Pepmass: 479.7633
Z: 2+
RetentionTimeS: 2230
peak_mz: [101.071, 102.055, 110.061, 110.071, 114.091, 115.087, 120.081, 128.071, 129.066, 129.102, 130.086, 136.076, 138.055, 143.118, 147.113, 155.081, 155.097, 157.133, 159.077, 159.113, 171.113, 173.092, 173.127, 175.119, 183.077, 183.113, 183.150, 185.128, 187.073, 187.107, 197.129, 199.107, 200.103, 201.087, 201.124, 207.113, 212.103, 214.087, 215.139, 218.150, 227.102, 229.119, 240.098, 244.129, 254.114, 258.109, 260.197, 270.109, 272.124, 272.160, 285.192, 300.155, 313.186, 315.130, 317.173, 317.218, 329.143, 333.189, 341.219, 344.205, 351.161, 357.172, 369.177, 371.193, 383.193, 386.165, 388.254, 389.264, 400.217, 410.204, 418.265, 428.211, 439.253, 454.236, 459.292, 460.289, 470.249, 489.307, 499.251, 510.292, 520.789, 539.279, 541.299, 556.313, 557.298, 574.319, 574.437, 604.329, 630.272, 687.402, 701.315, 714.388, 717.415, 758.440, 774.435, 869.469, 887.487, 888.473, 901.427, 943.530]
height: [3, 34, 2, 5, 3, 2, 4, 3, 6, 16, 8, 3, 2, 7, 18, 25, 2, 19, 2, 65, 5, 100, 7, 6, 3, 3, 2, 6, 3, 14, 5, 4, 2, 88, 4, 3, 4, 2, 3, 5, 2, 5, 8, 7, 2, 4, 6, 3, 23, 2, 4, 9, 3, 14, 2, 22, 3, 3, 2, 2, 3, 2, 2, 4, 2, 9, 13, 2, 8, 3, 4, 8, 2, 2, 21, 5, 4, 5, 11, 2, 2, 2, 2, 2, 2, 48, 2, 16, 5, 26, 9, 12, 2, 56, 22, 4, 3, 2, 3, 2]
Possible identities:
- AEAIDAAGIK - 0.99
Modified residues: none
Elemental formula: C41H71N11O15
Error: -1.1 ppm
Backbone bonds with an ion: 9 of 9
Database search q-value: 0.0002
From protein: phosphoenolpyruvate mutase (pepM, Q1LMD9)
Location: 361-370
Residues whose order the peaks leave open: none
Peaks accounted for:
ion	m/z
y1	147.113
y2	260.197
y3	317.218
y4	388.254
y5	459.292
y6	574.319
y7	687.402
y7(2+)	344.205
y8	758.440
y9	887.487
b2	201.087
b3	272.124
y1-H2O	129.102
y1-NH3	130.086
y6-H2O	556.313
y6-NH3	557.298
y9-H2O	869.469
b2-H2O	183.077
b3-H2O	254.114
a2	173.092
a3	244.129
int. AG-CO	101.071
int. AG	129.066
int. GI-CO	143.118
int. AI-CO	157.133
int. DA-CO	159.077
int. GI	171.113
int. AI	185.128
int. DA	187.073
int. AAG	200.103
int. ID-CO	201.124
int. ID	229.119
int. DAA	258.109
int. AID	300.155
int. AAGI	313.186
int. DAAG	315.130
int. AIDA	371.193
imm(E)	102.055

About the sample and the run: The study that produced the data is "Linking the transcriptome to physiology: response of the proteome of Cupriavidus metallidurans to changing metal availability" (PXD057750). Sample species: Cupriavidus metallidurans CH34. Digestion of the proteins employed trypsin. Acquired on Orbitrap Exploris 480 with HCD.